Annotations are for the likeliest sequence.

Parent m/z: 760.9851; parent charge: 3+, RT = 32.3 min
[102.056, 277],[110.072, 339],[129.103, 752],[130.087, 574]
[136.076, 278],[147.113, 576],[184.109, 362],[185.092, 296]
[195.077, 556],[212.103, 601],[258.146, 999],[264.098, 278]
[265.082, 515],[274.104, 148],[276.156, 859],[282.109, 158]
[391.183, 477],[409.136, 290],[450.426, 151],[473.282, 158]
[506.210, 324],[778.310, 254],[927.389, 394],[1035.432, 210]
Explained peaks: imm E (102.056), y1-18 (129.103), y1-17 (130.087), imm Y (136.076), y1 (147.113), a2 (184.109), internal PS (185.092), b2-17 (195.077), b2 (212.103), y2-18 (258.146), internal SEG (274.104), y2 (276.156), b3-17 (282.109), y3 (391.183), y4 (506.210), y15^2+ (927.389), y17^2+ (1035.432)
Best match: NPSEGLEENYC[+57.0215]RNPDN[+0.9840]DEK
Estimated confidence: 85%
Other contenders: n/a
Modifications: carbamidomethylation on C11 and deamidation on N16; Calculated monoisotopic mass: 2279.9237 Da; Error: +4.3 ppm; Protein: Plasminogen (PLG, A0A9L0SQ87); Position in protein: 209-227; Taxon: Equus caballus; Measured neutral mass: 2279.933 Da; Stretches of unproven order: N1-P2, S3-E4, G5-D15

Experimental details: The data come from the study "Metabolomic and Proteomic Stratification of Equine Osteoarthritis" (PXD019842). This one is from Equus caballus. Digest: trypsin. Spectrometer: Q Exactive.